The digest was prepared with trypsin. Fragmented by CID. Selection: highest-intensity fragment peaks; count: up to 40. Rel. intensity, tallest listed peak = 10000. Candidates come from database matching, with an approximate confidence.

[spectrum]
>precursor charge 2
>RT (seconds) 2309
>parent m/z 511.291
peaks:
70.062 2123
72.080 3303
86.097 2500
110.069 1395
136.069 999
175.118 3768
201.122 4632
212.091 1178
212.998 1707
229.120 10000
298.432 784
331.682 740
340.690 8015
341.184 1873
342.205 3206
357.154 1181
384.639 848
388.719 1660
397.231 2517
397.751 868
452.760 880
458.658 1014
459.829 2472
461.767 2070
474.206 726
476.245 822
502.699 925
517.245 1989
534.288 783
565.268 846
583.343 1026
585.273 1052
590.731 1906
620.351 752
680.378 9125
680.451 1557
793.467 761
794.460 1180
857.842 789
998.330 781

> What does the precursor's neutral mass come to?
Result 1020.567 Da; calc: (m/z − 1.00728) × 2.

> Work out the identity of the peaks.
175.118 -> y1 +R | 680.378 -> y6 | 340.690 -> y6^2 | 793.467 -> y7 +I | 397.231 -> y7^2 | 461.767 -> y8^2 +E | 229.120 -> b2 +VE | 342.205 -> b3 +I | 388.719 -> b7^2 | 452.760 -> y8-H2O^2 | 201.122 -> a2 | 70.062 -> immonium P | 72.080 -> immonium V | 86.097 -> immonium L/I | 110.069 -> immonium H

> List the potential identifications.
- VEIPLSHAR - 98%

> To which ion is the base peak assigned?
m/z 229.120 represents b2, namely the first 2 residues (VE), charge 1+.

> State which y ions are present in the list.
y1, y6, y7 and y8.

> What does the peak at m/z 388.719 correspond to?
That peak, m/z 388.719, is b7^2: the first 7 residues (VEIPLSH), charge 2+.